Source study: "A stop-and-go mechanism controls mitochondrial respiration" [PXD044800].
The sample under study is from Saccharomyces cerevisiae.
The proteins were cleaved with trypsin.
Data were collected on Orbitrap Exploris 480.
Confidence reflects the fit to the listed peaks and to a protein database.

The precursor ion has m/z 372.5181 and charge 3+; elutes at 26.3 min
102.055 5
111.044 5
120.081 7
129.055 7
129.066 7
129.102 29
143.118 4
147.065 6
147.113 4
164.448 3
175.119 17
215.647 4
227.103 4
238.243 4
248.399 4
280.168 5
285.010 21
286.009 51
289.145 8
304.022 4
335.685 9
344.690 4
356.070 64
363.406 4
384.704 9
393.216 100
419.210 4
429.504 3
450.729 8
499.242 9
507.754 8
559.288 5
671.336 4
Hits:
  TNDPEEVRR (99%)
Modified residues: none
Calculated monoisotopic mass: 1114.5367 Da
Error: -3.8 ppm
Bonds covered: 7 of 8
From protein: Required for respiratory growth protein 1, mitochondrial (RRG1, Q12167)
Protein positions: 112-120
Taxon: Saccharomyces cerevisiae
Precursor neutral mass: 1114.532 Da
What each peak is: 393.216: y6++; 175.119: y1+; 499.242: y8-NH3++; 335.685: y5-H2O++; 384.704: y6-NH3++; 507.754: y8++; 450.729: y7++; 102.055: imm. E; 280.168: y4++; 344.690: y5++; 227.103: int(PE); 215.647: y3++